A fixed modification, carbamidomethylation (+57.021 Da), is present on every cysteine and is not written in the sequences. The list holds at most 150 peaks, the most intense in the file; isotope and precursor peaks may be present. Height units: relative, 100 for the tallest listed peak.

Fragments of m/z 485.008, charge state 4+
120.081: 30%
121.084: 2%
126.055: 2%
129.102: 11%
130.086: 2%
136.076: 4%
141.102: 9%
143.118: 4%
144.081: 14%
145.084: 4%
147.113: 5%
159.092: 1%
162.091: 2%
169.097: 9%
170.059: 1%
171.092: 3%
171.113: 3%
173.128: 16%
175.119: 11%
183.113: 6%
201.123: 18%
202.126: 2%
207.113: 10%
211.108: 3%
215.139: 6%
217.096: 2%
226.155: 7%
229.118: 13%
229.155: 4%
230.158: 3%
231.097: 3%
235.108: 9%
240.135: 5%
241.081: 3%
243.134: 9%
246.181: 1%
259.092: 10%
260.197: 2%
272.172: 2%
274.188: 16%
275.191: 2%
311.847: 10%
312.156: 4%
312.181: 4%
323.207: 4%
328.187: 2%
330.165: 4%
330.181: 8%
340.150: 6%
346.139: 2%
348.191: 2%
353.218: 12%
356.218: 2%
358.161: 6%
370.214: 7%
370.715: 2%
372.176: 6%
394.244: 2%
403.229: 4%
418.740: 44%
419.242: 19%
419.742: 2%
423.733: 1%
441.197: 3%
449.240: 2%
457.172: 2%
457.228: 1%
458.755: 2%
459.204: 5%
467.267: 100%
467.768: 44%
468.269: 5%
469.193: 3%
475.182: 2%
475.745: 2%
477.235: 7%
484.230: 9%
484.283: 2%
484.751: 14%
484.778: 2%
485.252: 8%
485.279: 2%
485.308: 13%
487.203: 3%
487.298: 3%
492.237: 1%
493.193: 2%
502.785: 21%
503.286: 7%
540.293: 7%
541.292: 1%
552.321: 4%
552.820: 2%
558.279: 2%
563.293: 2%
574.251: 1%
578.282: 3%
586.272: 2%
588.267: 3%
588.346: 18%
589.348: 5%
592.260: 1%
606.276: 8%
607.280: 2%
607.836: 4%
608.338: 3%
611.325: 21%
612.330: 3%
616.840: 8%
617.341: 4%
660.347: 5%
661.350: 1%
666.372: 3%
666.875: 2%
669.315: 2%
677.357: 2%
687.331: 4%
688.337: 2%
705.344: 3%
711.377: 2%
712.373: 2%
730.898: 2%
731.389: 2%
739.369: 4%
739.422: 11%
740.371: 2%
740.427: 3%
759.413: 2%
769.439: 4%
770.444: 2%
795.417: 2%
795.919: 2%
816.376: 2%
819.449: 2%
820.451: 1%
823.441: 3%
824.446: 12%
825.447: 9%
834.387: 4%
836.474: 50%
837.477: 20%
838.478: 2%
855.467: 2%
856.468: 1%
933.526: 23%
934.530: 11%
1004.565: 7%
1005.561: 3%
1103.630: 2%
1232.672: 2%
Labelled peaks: 467.267 is y8++, 836.474 is y7, 418.740 is y7++, 467.768 is y8++ isotope, 120.081 is imm. F, 933.526 is y8, 502.785 is y9++, 611.325 is y5, 837.477 is y7 isotope, 419.242 is y7++ isotope, 201.123 is internal SI, 274.188 is y2, 173.128 is internal SI-CO, 229.118 is internal EV, 934.530 is y8 isotope, 739.422 is y6, 175.119 is y1, 259.092 is internal EE, 311.847 is y8+++, 207.113 is a2, 141.102 is internal AP-CO, 243.134 is internal IE, 235.108 is b2, 169.097 is internal AP, 330.181 is b3-H2O, 616.840 is y11++, 606.276 is b5, 540.293 is y4, 503.286 is y9++ isotope, 477.235 is b4, 370.214 is y6++, 1004.565 is y9, 226.155 is internal PK, 372.176 is internal IEE, 215.139 is internal IE-CO, 358.161 is internal EEV, 183.113 is internal SI-H2O, 340.150 is internal EEV-H2O, 468.269 is y8++ 2nd isotope, 660.347 is internal PPKAHE, 607.836 is y11-H2O++, 312.156 is internal SIE-H2O, 330.165 is internal SIE, 323.207 is internal PPK, 312.181 is y8+++ isotope, 617.341 is y11++ isotope, 552.321 is y10++, 834.387 is b7, 687.331 is b6-H2O, 143.118 is internal VA-CO, 403.229 is y3, 487.203 is internal EEVE, 241.081 is internal EE-H2O, 171.113 is internal VA, 578.282 is a5, 608.338 is y11-H2O++ isotope, 1005.561 is y9 isotope, 705.344 is b6, 666.372 is y12++, 740.427 is y6 isotope, 588.267 is b5-H2O, 612.330 is y5 isotope, 211.108 is internal EV-H2O, 231.097 is internal EE-CO, 449.240 is a4, 730.898 is y13++, 816.376 is b7-H2O, 458.755 is y8-NH3++, 795.417 is y14++, 348.191 is b3, 370.715 is y6++ isotope, 607.280 is b5 isotope, 563.293 is internal PKAHE, 819.449 is y7-NH3, 1103.630 is y10, 121.084 is imm. F isotope, 1232.672 is y11, 202.126 is internal SI isotope, 666.875 is y12++ isotope, 795.919 is y14++ isotope, 552.820 is y10++ isotope, 217.096 is b2-H2O, 328.187 is internal VEV, 838.478 is y7 2nd isotope, 419.742 is y7++ 2nd isotope, 688.337 is b6-H2O isotope, 394.244 is internal APPK, 275.191 is y2 isotope, 541.292 is y4 isotope, 661.350 is internal PPKAHE isotope, 457.228 is internal EVEV, 820.451 is y7-NH3 isotope
Proposed peptides:
1) FSIEEVEVAPPKAHEVR	near certain, 99%
Chemical formula: C87H137N23O27
Theoretical neutral mass: 1936.0054 Da
Measured neutral mass: 1936.003 Da
Residues the ladder does not order: F1-S2

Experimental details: Biological source: Homo sapiens. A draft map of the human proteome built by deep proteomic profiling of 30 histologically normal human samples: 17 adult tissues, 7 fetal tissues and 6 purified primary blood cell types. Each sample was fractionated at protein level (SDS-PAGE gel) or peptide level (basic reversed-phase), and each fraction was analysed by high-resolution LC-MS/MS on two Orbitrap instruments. The sample: clinical group: histologically normal; time: fetal; material: gut; extract: basic reversed-phase peptide fractionation; method: basic reversed-phase fractionation, LTQ Orbitrap Elite; fraction: 06. Fragment ions were generated by HCD.